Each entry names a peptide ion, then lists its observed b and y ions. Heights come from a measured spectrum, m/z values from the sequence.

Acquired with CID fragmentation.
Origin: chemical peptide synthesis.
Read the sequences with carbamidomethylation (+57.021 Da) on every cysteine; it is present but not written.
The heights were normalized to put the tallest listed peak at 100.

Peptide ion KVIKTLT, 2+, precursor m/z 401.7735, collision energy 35
{120.066, 5} (y1);{228.171, 14} (b2);{233.150, 3} (y2);{288.192, 5} (y5++);{334.197, 5} (y3);
{341.255, 30} (b3);{342.244, 30} (b6++);{462.292, 14} (y4);{469.350, 14} (b4);{570.397, 5} (b5);
{575.376, 100} (y5);{674.445, 100} (y6);{683.481, 24} (b6)

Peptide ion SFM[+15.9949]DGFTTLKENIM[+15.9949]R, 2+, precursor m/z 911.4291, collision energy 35
{322.154, 2} (y2);{497.170, 7} (b4);{549.281, 14} (y4);{554.192, 4} (b5);{561.303, 4} (y9++);
{572.771, 2} (b10++);{637.292, 7} (b11++);{663.348, 100} (y11++);{678.324, 21} (y5);{694.314, 4} (b12++);
{701.260, 5} (b6);{720.861, 4} (y12++);{794.379, 20} (y13++);{802.308, 5} (b7);{806.419, 30} (y6);
{824.373, 2} (b14++);{867.913, 14} (y14++);{903.355, 30} (b8);{919.503, 5} (y7);{1016.439, 5} (b9);
{1020.551, 18} (y8);{1121.598, 23} (y9);{1268.667, 4} (y10);{1273.577, 7} (b11);{1325.688, 16} (y11);
{1387.620, 2} (b12);{1440.715, 5} (y12);{1500.704, 4} (b13);{1647.739, 4} (b14)

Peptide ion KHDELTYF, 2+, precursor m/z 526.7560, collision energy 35
{166.086, 14} (y1);{266.161, 11} (b2);{312.161, 3} (b5++);{329.150, 26} (y2);{362.685, 3} (b6++);
{381.188, 5} (b3);{430.197, 26} (y3);{444.217, 100} (b7++);{462.709, 3} (y7++);{510.231, 9} (b4);
{543.281, 4} (y4);{623.315, 20} (b5);{672.324, 4} (y5);{724.362, 35} (b6);{787.351, 12} (y6);
{887.426, 37} (b7);{924.410, 3} (y7)

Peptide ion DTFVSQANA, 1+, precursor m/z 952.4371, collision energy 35
{364.150, 4} (b3);{403.194, 7} (y4);{463.219, 11} (b4);{490.226, 22} (y5);{550.251, 6} (b5);
{589.294, 10} (y6);{678.309, 25} (b6);{736.362, 7} (y7);{749.346, 100} (b7);{837.410, 2} (y8);
{863.389, 48} (b8)